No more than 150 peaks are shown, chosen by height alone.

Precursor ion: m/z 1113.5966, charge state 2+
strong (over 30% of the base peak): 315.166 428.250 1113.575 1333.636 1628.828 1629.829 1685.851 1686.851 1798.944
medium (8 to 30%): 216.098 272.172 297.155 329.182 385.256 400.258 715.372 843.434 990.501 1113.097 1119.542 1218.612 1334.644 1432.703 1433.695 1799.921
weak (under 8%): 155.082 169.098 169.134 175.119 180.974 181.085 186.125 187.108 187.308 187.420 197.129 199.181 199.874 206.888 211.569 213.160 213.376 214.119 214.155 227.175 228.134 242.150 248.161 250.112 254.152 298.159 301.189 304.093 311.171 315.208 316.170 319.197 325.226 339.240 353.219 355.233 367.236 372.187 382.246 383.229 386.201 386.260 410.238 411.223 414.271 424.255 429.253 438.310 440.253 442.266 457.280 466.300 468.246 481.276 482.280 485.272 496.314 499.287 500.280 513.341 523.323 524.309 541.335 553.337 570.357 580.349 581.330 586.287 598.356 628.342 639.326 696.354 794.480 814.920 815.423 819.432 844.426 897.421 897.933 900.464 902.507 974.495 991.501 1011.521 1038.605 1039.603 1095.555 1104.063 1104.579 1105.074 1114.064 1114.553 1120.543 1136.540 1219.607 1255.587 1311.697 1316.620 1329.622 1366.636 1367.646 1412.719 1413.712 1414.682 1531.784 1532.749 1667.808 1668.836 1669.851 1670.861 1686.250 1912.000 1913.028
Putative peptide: VSQIIGPVVDVEFQSGADLPR
Estimated confidence: almost certain, 99%
Mods: none
Explained intensity: 77%
Backbone bonds with an ion: 18 of 20
Residues the ladder does not order: V1-S2, G16-A17
Annotation:
  155.082 GP internal
  169.098 b2-H2O
  169.134 PV-CO internal
  175.119 y1
  187.108 b2
  197.129 PV internal
  199.181 II-CO internal
  214.155 QI-CO internal
  216.098 SQ internal
  227.175 II internal
  242.150 QI internal
  254.152 GPV internal
  272.172 y2
  297.155 b3-H2O
  298.159 b3-H2O isotope
  311.171 SQI-H2O internal
  315.166 b3
  316.170 b3 isotope
  329.182 SQI internal
  353.219 GPVV internal
  355.233 QII internal
  367.236 IGPV internal
  385.256 y3
  386.260 y3 isotope
  400.258 a4
  410.238 b4-H2O
  411.223 b4-NH3
  428.250 b4
  429.253 b4 isotope
  442.266 SQII internal
  500.280 y4
  513.341 a5
  523.323 b5-H2O
  524.309 b5-NH3
  541.335 b5
  570.357 a6
  580.349 b6-H2O
  581.330 b6-NH3
  598.356 b6
  628.342 y6
  715.372 y7
  794.480 b8
  814.920 y15(2+)
  815.423 y15(2+) isotope
  843.434 y8
  990.501 y9
  991.501 y9 isotope
  1104.579 precursor-H2O(2+)
  1105.074 precursor-H2O(2+) isotope
  1119.542 y10
  1120.543 y10 isotope
  1218.612 y11
  1219.607 y11 isotope
  1316.620 y12-NH3
  1333.636 y12
  1334.644 y12 isotope
  1432.703 y13
  1433.695 y13 isotope
  1531.784 y14
  1628.828 y15
  1629.829 y15 isotope
  1668.836 y16-NH3
  1669.851 y16-NH3 isotope
  1670.861 y16-NH3 2nd isotope
  1685.851 y16
  1686.851 y16 isotope
  1798.944 y17

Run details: Source organism: Maribacter sp. MAR_2009_72. Sample details: strain: MAR_2009_72 (DSM 29384); material: cells; medium: HaHa_100V with 0.3 g/L casamino acids; treatment: galactose; dose: 2 g/L; time: harvest at OD600 0.25. Digestion was done with trypsin. The measurements used Q Exactive HF as the mass spectrometer and HCD for fragmentation.